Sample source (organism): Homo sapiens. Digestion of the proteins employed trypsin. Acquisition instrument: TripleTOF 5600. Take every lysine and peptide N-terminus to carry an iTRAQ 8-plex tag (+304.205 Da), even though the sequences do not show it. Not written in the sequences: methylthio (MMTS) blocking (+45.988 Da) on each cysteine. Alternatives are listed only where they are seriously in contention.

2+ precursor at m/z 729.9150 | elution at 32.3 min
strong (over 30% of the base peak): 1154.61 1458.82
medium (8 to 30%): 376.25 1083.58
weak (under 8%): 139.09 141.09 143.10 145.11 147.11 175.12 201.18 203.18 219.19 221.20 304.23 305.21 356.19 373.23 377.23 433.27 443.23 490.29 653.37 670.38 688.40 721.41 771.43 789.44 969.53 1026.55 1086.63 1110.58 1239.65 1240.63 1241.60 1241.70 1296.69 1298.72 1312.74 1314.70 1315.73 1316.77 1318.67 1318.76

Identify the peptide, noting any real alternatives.
AGGPTTPLSPTR
Confidence: confident, 99%

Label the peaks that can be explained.
y1 175.12, whole tag 305.21, y3-NH3 356.19, b1 376.25, b2 433.27, y4-NH3 443.23, b3 490.29, y6-NH3 653.37, y6 670.38, b5 688.40, p-NH3++ 721.41, y7 771.43, b6 789.44, y9 969.53, y10 1026.55, y11 1083.58, p 1458.82

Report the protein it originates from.
Lamin-B1 (LMNB1, P20700), residues 15 to 26.

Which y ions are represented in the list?
y1, y6, y7, y9, y10 and y11.

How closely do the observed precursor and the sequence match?
With a calculated m/z of 729.9145, the error comes to +0.7 ppm.

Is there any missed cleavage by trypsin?
No missed cleavages.